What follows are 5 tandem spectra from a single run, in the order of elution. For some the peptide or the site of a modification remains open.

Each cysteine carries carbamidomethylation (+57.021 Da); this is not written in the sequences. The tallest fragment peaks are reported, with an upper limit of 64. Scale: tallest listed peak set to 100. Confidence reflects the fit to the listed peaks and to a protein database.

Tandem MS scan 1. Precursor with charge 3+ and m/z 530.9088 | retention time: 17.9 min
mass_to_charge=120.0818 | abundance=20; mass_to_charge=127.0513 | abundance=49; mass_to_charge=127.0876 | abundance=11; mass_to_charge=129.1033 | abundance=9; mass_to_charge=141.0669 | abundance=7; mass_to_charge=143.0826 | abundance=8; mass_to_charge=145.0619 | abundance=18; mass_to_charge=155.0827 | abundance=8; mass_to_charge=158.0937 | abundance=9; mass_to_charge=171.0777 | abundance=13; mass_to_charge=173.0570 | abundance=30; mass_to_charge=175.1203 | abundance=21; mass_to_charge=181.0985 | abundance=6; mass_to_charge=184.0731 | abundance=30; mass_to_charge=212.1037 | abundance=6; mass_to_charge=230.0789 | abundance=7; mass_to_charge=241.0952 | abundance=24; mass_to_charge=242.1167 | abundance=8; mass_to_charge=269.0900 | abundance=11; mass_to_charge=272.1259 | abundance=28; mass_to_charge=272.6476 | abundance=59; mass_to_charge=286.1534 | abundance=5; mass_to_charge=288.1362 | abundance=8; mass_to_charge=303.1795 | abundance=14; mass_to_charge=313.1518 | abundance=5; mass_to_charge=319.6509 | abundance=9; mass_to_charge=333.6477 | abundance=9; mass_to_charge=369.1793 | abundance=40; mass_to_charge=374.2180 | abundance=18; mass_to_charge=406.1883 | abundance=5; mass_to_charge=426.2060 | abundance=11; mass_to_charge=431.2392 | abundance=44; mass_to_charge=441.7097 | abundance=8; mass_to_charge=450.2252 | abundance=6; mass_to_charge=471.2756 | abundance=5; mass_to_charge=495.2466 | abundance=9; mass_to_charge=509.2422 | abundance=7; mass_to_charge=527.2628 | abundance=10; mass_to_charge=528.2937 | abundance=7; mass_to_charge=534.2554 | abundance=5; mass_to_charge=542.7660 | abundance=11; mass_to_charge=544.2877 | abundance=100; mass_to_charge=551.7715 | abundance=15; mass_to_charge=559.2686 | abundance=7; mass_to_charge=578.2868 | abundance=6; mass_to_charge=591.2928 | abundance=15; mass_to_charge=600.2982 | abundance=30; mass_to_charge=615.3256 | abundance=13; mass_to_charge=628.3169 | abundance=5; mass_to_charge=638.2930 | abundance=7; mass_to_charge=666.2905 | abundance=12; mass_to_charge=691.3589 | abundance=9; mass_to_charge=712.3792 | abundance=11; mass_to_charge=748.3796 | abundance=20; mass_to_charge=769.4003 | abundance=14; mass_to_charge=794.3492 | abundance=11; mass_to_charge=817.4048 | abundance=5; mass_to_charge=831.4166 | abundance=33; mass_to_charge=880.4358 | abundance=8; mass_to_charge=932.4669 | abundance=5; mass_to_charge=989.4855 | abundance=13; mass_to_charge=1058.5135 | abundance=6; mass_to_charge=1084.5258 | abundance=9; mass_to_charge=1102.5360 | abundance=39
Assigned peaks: no ion series assigned
Ranked matches: unassigned

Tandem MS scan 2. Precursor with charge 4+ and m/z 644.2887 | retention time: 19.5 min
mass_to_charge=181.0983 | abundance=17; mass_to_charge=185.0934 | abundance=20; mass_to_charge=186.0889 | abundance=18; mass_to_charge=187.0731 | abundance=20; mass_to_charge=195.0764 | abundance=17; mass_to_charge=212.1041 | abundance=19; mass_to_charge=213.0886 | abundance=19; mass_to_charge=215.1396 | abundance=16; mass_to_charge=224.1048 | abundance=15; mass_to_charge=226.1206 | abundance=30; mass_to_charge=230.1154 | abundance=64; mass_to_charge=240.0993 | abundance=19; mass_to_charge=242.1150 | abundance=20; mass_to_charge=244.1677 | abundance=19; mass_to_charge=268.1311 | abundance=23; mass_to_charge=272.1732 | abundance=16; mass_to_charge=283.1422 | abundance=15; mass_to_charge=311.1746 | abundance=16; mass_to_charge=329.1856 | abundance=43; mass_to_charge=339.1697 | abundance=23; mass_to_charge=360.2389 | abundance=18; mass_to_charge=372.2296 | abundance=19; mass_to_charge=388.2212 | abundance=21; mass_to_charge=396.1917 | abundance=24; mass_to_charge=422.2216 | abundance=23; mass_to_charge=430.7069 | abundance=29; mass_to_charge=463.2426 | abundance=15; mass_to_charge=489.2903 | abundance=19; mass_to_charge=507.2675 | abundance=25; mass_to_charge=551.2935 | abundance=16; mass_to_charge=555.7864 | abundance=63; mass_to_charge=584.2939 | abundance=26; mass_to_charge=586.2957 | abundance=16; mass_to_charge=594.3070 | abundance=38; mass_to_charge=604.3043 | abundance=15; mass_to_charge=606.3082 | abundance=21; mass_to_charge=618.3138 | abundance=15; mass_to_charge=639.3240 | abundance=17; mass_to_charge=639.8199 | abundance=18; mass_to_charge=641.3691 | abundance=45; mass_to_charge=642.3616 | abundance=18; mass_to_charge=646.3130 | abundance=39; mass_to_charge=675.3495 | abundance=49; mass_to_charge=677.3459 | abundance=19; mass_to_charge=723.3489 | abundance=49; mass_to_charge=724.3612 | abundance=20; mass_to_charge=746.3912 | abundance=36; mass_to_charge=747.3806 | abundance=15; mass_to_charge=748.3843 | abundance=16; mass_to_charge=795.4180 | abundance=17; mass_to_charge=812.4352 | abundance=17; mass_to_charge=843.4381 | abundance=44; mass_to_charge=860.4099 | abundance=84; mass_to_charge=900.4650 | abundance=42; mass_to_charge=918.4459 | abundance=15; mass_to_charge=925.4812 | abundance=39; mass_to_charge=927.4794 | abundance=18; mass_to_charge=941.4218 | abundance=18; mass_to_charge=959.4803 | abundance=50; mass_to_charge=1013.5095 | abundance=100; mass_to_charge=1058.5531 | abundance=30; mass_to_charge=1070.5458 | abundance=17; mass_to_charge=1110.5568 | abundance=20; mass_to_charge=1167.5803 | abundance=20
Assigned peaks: no ion series assigned
Ranked matches: no confident match

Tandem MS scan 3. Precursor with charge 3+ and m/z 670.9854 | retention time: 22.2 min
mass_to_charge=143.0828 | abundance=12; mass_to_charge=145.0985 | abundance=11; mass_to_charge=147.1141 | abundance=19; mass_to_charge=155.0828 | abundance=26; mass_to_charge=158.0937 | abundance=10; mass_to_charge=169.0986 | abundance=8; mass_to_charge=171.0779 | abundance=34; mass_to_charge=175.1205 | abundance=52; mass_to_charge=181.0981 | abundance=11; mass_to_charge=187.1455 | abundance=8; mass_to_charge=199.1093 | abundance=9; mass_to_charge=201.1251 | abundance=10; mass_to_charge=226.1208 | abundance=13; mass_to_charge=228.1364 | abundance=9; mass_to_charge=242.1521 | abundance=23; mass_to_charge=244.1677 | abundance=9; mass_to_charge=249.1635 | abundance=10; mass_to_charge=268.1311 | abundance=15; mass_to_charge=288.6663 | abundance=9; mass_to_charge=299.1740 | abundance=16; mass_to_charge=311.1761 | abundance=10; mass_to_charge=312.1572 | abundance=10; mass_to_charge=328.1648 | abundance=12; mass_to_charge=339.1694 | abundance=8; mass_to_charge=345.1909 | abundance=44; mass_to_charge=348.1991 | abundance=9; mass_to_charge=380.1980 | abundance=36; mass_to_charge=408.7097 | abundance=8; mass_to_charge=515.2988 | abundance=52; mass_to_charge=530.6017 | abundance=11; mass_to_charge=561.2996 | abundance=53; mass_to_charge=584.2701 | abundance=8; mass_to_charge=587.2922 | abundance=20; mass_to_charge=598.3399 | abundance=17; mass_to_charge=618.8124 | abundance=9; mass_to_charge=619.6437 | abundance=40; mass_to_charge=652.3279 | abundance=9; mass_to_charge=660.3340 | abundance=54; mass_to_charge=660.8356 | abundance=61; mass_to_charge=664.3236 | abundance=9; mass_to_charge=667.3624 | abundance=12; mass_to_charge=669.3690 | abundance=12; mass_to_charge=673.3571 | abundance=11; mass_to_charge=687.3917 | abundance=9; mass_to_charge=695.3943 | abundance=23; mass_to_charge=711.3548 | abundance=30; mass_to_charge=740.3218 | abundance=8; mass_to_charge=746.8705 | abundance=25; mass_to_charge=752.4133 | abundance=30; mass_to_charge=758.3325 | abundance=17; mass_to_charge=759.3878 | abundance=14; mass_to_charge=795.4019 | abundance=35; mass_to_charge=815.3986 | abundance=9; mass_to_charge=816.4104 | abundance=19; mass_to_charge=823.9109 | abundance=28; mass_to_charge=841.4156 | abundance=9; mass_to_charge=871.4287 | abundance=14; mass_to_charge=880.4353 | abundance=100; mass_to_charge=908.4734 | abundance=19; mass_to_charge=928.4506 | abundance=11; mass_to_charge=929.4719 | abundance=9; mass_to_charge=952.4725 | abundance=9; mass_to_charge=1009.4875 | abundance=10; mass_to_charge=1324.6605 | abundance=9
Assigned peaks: no ion series assigned
Ranked matches: no reliable match

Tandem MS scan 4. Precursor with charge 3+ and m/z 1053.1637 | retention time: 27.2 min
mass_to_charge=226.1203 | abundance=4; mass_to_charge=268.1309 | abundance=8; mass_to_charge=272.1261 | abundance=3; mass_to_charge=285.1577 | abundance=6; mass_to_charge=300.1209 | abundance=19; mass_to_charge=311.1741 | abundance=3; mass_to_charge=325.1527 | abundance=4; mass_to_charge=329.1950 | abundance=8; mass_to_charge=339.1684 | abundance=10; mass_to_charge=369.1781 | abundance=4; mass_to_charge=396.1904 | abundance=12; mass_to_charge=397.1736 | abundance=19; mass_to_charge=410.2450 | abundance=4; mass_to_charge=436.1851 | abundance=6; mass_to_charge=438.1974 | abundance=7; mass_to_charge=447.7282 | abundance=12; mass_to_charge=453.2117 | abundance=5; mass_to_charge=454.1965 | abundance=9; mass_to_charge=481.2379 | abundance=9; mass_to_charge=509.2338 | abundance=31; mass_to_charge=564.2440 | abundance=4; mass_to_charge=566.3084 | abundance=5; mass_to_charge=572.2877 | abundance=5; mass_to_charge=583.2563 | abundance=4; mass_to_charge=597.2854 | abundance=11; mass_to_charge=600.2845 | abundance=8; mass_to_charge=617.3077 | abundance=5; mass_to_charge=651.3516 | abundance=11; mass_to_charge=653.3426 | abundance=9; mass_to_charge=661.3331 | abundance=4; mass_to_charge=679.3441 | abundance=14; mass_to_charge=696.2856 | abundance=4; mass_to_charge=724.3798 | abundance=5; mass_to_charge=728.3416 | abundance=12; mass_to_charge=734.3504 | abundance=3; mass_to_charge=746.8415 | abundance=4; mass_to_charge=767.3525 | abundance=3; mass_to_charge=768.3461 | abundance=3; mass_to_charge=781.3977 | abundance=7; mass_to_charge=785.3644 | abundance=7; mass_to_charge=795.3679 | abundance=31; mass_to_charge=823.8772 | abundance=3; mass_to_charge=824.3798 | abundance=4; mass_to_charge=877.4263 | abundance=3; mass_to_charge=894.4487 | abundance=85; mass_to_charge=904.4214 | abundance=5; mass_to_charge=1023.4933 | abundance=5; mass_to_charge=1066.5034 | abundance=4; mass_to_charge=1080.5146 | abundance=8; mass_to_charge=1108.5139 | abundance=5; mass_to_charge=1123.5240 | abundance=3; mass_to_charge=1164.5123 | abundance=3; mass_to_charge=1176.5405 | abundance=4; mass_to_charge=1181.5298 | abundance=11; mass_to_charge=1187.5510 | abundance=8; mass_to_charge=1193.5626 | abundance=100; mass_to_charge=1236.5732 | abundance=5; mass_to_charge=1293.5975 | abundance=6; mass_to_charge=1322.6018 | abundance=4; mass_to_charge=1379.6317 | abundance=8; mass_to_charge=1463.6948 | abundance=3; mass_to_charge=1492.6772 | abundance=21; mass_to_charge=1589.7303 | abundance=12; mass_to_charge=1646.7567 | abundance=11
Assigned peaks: no ion series assigned
Ranked matches: no confident match

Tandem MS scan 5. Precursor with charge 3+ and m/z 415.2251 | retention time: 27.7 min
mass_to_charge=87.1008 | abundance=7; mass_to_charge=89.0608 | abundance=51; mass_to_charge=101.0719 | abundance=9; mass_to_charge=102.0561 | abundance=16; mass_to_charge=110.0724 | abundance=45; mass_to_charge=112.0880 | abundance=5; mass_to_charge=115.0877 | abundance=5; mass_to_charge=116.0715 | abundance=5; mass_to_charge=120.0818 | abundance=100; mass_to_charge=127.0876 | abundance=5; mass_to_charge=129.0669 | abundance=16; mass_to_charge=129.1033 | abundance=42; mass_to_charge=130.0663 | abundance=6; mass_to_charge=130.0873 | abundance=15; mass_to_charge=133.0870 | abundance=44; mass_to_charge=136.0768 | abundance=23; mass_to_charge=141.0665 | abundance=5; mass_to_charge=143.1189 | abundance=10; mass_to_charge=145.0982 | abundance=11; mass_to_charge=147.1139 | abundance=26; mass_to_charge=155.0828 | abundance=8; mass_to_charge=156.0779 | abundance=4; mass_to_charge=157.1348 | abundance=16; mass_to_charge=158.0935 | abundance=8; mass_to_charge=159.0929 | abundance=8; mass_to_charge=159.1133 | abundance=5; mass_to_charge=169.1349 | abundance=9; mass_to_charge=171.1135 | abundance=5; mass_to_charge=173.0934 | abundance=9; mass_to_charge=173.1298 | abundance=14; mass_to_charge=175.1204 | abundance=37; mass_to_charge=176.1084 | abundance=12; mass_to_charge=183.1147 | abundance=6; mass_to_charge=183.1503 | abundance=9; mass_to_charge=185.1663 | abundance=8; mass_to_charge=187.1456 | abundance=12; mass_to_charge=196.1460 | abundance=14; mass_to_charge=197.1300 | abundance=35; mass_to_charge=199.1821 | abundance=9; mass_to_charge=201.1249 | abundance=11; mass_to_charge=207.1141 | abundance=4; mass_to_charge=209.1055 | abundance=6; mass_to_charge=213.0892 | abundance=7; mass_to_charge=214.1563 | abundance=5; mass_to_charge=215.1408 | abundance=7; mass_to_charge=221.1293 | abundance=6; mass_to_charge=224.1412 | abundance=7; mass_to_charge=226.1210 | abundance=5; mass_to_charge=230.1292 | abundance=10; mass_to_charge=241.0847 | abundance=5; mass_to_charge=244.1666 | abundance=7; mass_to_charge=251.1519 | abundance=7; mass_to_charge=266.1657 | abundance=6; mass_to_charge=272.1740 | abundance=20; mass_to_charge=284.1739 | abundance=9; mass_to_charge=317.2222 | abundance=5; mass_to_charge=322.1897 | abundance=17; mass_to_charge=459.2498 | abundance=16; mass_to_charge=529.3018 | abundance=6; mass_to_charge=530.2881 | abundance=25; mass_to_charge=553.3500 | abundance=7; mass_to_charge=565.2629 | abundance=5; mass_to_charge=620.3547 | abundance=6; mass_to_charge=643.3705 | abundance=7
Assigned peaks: a1 at 101.0719, Imm-E at 102.0561, Imm-H at 110.0724, Imm-R-NH3 at 112.0880, Imm-F at 120.0818, y1-NH3 at 158.0935, y1 at 175.1204, a2 at 214.1563, b2-H2O at 224.1412, y3^2 at 230.1292, y2 at 322.1897, y3 at 459.2498, y4 at 530.2881, y5 at 643.3705
Ranked matches:
1. QIEETLAHFR | 99%
Molecular formula: C55H86N16O17 | Bonds covered: 5 of 9 | Species: Rattus norvegicus

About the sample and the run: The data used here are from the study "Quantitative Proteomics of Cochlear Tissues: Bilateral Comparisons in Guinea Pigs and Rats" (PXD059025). The study covers Rattus norvegicus and Cavia porcellus. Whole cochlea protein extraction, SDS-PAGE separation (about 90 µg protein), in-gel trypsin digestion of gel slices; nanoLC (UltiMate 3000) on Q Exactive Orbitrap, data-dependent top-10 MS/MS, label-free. Sample conditions: run type: fraction series; material: cochlea (whole tissue); health: healthy; extract: SDS-PAGE in-gel trypsin digest; fraction: gel slice 2. Proteins were digested with trypsin. Tandem mass spectra were obtained on Q Exactive by means of HCD fragmentation.